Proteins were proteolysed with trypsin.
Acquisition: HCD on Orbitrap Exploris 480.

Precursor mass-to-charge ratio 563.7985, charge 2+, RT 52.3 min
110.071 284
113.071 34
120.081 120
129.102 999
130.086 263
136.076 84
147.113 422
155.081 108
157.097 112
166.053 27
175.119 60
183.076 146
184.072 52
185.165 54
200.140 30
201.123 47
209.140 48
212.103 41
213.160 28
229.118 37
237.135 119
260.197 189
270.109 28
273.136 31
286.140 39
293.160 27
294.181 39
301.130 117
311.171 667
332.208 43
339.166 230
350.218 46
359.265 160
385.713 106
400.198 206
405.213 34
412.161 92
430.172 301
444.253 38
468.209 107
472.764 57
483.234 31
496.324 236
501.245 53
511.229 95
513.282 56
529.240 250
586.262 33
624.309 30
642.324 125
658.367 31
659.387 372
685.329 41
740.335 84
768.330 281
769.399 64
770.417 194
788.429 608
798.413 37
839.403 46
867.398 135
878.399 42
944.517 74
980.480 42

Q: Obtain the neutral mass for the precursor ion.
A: The neutral mass is 1125.582 Da, from (m/z − 1.00728) × 2.

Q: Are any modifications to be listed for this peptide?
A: Yes, it carries cyclisation to pyroglutamate on the N-terminus.

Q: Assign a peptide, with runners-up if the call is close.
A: (-17.03)-QAGVEYHVLK
Certainty: 99%
Alternative assignments: nothing close

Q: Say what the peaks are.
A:
  129.102 y1-H2O
  311.171 a4
  788.429 y6
  147.113 y1
  659.387 y5
  430.172 internal-EYH
  110.071 imm(H)
  768.330 b7
  130.086 y1-NH3
  529.240 internal-VEYH
  496.324 y4
  339.166 b4
  400.198 internal-YHV
  770.417 y6-H2O
  260.197 y2
  359.265 y3
  183.076 b2
  867.398 b8
  237.135 internal-HV
  301.130 internal-YH
  157.097 internal-GV
  155.081 a2
  468.209 b5
  385.713 y6-H2O^2
  412.161 internal-EYH-H2O
  740.335 a7
  136.076 imm(Y)
  944.517 y8
  472.764 y8^2
  513.282 internal-YHVL
  185.165 internal-VL-CO
  209.140 internal-HV-CO
  201.123 internal-VE-CO
  350.218 internal-HVL
  839.403 a8
  980.480 b9
  212.103 a3
  286.140 internal-GVE
  444.253 y7^2
  229.118 internal-VE
  273.136 internal-YH-CO
  213.160 internal-VL

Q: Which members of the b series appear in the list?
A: b2, b4, b5, b7, b8 and b9.

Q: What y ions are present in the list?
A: y1, y2, y3, y4, y5, y6, y7 and y8.